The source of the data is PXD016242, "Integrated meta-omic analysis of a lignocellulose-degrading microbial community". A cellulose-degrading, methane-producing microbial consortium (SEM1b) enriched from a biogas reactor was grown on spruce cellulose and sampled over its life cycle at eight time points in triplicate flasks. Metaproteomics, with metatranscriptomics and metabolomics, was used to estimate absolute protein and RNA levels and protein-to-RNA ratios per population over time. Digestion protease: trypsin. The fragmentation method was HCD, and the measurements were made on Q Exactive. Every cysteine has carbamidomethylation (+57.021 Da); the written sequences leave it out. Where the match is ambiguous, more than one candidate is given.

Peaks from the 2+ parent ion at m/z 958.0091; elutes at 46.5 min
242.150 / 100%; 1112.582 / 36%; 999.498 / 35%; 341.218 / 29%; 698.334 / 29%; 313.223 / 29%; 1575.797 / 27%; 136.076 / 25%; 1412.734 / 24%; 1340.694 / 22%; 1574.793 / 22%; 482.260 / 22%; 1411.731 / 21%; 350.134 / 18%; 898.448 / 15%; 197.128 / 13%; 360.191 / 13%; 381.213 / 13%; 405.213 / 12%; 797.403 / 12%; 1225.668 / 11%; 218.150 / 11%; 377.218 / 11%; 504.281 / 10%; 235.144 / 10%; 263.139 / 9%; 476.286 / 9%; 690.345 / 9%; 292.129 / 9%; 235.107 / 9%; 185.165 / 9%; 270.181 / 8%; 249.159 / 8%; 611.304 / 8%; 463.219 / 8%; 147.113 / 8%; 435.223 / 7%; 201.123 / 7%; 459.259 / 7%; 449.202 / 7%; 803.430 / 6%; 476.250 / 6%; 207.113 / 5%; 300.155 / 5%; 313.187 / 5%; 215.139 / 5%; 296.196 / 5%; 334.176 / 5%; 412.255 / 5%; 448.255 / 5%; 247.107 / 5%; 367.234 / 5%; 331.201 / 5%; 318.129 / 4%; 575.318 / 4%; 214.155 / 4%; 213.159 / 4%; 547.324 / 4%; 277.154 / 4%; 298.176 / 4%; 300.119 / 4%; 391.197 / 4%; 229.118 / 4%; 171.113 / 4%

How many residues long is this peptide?
A total of 18 residues.

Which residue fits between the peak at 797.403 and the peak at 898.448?
Subtraction gives 101.045, which matches the residue mass of threonine (T) (101.048).

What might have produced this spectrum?
AGLVYADIITTVSETYAK (99%)

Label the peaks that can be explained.
147.113 (y1 +K), 218.150 (y2 +A), 381.213 (y3 +Y), 482.260 (y4 +T), 611.304 (y5 +E), 698.334 (y6 +S), 797.403 (y7 +V), 898.448 (y8 +T), 999.498 (y9 +T), 1112.582 (y10 +I), 1225.668 (y11 +I), 1340.694 (y12 +D), 1411.731 (y13 +A), 1574.793 (y14 +Y), 242.150 (b3 +AGL), 341.218 (b4 +V), 504.281 (b5 +Y), 575.318 (b6 +A), 690.345 (b7 +D), 803.430 (b8 +I), 201.123 (y2-17), 214.155 (a3), 313.223 (a4), 476.286 (a5), 547.324 (a6), 171.113 (internal GL), 185.165 (internal LV-28), 197.128 (internal IT-18), 207.113 (internal YA-28), 213.159 (internal LV), 215.139 (internal IT), 229.118 (internal DI), 235.107 (internal YA), 235.144 (internal VY-28), 263.139 (internal VY), 270.181 (internal GLV), 300.119 (internal SET-18), 300.155 (internal ADI), 318.129 (internal SET), 334.176 (internal VYA), 350.134 (internal YAD), 449.202 (internal VYAD), 463.219 (internal YADI), 136.076 (immonium Y), 1412.734 (y13 iso1), 1575.797 (y14 iso1)

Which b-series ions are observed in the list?
b3, b4, b5, b6, b7 and b8.

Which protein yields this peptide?
Glycogen synthase (glgA, A3DEY7, Acetivibrio thermocellus), residues 212 to 229.

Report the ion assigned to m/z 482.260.
m/z 482.260 = y4; the last 4 residues (TYAK), charge 1+.